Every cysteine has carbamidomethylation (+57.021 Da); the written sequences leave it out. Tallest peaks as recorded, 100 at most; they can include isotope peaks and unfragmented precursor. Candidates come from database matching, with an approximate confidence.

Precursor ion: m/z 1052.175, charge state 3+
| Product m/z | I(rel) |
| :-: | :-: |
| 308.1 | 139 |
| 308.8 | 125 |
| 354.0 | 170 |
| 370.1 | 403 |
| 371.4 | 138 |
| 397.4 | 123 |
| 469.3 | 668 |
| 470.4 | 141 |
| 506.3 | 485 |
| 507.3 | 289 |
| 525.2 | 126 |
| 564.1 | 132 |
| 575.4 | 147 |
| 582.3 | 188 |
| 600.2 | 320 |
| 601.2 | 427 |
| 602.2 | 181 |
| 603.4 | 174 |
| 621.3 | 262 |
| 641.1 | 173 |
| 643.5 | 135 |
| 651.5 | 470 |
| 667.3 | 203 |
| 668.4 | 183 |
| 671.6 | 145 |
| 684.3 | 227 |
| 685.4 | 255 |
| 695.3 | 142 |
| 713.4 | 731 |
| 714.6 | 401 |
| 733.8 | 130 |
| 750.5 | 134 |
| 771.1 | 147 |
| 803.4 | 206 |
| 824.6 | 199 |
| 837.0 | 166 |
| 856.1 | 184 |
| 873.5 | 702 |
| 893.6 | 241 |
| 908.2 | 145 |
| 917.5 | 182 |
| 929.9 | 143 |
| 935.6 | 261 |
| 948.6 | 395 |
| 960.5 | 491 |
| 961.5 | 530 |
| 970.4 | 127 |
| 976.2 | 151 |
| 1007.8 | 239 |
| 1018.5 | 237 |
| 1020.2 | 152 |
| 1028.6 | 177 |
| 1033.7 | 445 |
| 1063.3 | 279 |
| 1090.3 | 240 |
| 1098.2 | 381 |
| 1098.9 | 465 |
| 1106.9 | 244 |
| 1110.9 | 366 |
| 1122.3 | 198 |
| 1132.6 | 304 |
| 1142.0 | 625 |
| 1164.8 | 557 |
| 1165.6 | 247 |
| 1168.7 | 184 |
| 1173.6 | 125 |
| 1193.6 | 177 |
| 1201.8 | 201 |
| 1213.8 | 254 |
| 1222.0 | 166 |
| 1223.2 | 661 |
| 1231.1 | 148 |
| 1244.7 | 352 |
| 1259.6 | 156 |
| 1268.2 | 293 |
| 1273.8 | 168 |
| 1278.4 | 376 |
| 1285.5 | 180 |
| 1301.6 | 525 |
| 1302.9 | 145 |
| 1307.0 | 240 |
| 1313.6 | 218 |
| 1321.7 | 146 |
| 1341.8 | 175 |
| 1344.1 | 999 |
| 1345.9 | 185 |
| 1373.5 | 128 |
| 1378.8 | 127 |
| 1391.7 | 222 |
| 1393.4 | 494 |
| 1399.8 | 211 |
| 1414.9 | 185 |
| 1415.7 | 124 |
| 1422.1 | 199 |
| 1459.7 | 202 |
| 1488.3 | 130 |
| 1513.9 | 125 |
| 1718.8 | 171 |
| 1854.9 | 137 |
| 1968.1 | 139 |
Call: THMVMLCSPNNPTGTVLHTDEVVDFLAR
Probability: 0.99
Modifications: only the fixed ones; Elemental formula: C135H216N38O43S3; Calculated mass: 3153.5046 Da; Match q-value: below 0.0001; Order taken from the database: T1-M3, P9-N11, P12-G14, V16-L17, T19-D20, F25-R28
Peak labels: {"1344.1": "y(24)^2+", "713.4": "b(6)", "873.5": "b(7)", "469.3": "b(4)", "1142.0": "y(21)^2+", "1164.8": "y(10)", "1301.6": "y(11)", "1393.4": "y(25)^2+", "960.5": "b(8)", "506.3": "y(4)", "651.5": "y(11)^2+", "370.1": "b(3)", "714.6": "b(6) isotope", "948.6": "y(8)", "1098.2": "y(20)^2+", "1278.4": "y(23)^2+", "600.2": "b(5)", "621.3": "y(5)", "935.6": "y(17)^2+", "685.4": "a(6)", "1165.6": "y(10) isotope", "582.3": "b(5)-H2O", "1168.7": "b(21)^2+", "1285.5": "b(11)", "771.1": "b(14)^2+", "695.3": "b(6)-H2O", "470.4": "b(4) isotope", "643.5": "b(11)^2+", "1513.9": "y(13)"}

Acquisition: The sample material stems from Cutibacterium granulosum DSM 20700. Proteins were proteolysed with trypsin. Instrument: Orbitrap Fusion Lumos (fragmentation by CID). Fragments were measured at unit resolution, so match them within 0.5 m/z.